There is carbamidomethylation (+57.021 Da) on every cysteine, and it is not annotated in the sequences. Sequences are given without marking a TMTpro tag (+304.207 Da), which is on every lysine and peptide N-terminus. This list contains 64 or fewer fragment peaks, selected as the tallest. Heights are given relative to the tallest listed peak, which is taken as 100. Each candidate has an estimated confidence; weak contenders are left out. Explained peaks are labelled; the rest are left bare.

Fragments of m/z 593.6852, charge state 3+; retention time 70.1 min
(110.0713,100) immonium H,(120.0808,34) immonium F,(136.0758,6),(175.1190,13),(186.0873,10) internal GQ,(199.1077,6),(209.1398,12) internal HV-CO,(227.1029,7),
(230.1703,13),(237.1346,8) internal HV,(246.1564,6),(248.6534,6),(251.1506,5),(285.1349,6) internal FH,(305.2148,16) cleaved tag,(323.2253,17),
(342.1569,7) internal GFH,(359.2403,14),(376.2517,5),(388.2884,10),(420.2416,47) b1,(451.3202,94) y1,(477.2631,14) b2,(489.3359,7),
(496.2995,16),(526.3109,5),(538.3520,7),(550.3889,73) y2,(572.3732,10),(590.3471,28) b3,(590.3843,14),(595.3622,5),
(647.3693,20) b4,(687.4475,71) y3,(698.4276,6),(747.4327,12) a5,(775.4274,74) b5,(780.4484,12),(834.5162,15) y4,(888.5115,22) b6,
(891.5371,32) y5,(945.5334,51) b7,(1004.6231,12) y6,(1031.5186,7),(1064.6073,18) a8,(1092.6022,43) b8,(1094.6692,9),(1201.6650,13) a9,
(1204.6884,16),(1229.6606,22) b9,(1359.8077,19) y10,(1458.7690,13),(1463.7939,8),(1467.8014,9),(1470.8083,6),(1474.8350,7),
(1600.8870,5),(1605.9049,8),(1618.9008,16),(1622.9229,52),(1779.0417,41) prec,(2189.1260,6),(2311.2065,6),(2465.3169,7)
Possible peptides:
1. N[Deamidated]GLGQLGFHVK (0.99)
Mods: deamidation on N1
Formula: C69[13C]14H133N17[15N]4O21
Mass error: +0.1 ppm
Bond coverage: 10 of 10
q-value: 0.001
From protein: Signal-induced proliferation-associated 1 like 3 (Sipa1l3, F1LYG2)
Taxon: Rattus norvegicus
Measured neutral mass: 1778.034 Da
Order not fixed by the main ion series: none

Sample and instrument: The origin of the sample is Rattus norvegicus. Sample details: material: hippocampus; time: young adult (8 weeks old at start); tmt mix: ethanol gavage and water gavage rats; fraction: 11. The protease used was trypsin. For these measurements the instrument was Q Exactive HF.